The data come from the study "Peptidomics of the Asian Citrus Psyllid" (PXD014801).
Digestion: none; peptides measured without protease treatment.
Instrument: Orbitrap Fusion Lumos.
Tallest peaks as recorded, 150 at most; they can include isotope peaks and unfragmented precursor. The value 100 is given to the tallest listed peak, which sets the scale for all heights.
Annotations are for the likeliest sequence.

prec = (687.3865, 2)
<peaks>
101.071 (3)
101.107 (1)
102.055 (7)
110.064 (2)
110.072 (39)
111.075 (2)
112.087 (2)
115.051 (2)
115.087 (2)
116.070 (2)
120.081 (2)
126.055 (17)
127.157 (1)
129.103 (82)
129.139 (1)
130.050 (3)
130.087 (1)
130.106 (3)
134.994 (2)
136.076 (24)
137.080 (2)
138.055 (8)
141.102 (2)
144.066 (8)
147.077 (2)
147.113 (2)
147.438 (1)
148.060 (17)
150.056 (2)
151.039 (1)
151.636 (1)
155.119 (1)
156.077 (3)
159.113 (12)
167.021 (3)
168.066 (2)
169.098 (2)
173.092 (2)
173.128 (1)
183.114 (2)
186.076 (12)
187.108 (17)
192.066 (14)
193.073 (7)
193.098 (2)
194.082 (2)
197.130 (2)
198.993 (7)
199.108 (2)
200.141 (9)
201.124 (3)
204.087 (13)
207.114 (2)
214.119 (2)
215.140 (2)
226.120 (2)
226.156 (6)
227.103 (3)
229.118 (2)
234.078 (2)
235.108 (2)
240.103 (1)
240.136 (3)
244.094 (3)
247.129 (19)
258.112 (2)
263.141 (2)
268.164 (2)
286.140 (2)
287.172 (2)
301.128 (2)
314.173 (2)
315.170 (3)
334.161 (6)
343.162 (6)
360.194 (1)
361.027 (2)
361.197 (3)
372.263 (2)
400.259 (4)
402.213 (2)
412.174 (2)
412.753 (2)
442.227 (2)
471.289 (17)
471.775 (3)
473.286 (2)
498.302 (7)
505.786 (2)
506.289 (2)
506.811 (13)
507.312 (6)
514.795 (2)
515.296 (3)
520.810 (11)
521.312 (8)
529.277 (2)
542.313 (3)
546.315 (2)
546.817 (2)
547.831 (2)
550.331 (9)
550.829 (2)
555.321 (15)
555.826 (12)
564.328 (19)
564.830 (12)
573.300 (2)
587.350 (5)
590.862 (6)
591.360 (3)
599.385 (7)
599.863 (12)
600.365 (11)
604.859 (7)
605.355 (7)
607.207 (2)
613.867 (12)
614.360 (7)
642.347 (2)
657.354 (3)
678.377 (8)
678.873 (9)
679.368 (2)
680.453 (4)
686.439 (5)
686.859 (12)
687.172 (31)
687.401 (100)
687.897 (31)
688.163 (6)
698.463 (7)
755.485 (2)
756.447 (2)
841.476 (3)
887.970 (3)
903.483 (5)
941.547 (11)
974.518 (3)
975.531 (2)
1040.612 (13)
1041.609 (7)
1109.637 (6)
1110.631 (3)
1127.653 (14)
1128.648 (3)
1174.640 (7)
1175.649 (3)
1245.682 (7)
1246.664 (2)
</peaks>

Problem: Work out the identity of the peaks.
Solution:
a_1 101.107
immonium E 102.055
y_1-H2O 130.050
y_1 148.060
b_2-NH3 183.114
b_2 200.141
int(VGG) 214.119
y_2-H2O 229.118
int(GGE) 244.094
y_2 247.129
int(GEV) 286.140
b_3 287.172
y_3 334.161
int(VGGE) 343.162
a_4 372.263
b_4 400.259
b_5 471.289
b_11^2 520.810
b_11^2+i 521.312
b_12-H2O^2 555.321
b_12-H2O^2+i 555.826
b_12^2 564.328
b_12^2+i 564.830
b_6 599.385
b_13-H2O^2 604.859
b_13-NH3^2 605.355
b_13^2 613.867
precursor-H2O^2 678.377
precursor-NH3^2 678.873
b_7-H2O 680.453
b_7 698.463
b_8 755.485
y_9 903.483
b_10 941.547
y_10 974.518
b_11 1040.612
b_11+i 1041.609
b_12-H2O 1109.637
b_12-H2O+i 1110.631
b_12 1127.653
b_12+i 1128.648
y_12 1174.640
y_12+i 1175.649
y_13 1245.682

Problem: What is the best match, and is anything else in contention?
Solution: KASLAKVGGEVSVE
Estimated confidence: 99%